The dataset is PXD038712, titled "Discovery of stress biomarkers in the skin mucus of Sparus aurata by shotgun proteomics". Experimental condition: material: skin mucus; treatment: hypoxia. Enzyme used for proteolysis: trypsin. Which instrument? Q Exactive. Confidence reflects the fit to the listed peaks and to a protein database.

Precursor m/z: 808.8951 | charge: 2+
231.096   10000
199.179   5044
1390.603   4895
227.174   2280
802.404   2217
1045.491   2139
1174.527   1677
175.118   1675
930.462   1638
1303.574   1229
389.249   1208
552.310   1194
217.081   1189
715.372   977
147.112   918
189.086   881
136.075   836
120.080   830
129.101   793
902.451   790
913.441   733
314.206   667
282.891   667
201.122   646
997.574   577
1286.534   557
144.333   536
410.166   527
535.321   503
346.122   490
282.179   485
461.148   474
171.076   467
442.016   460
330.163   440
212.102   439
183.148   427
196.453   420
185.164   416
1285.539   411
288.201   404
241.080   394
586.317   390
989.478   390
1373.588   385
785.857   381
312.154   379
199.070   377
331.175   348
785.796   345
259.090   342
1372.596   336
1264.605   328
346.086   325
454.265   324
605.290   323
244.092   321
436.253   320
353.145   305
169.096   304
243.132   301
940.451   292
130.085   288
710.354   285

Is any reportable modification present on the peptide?
No modification to report.

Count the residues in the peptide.
13 residues in total.

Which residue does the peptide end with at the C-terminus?
Residue: arginine (R).

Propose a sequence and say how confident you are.
LLSEEDQSYYTIR (very high)

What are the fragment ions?
  136.075 imm. Y
  175.118 y1
  189.086 int. SE-28
  199.070 int. SE-18
  199.179 a2
  201.122 int. LS
  217.081 int. SE
  227.174 b2
  231.096 int. EE-28
  241.080 int. EE-18
  244.092 int. DQ
  259.090 int. EE
  288.201 y2
  312.154 int. LSE-18
  314.206 b3
  330.163 int. LSE
  346.122 int. SEE
  389.249 y3
  461.148 int. SEED
  552.310 y4
  715.372 y5
  802.404 y6
  913.441 y7-17
  930.462 y7
  1045.491 y8
  1174.527 y9
  1286.534 y10-17
  1303.574 y10
  1372.596 y11-18
  1373.588 y11-17
  1390.603 y11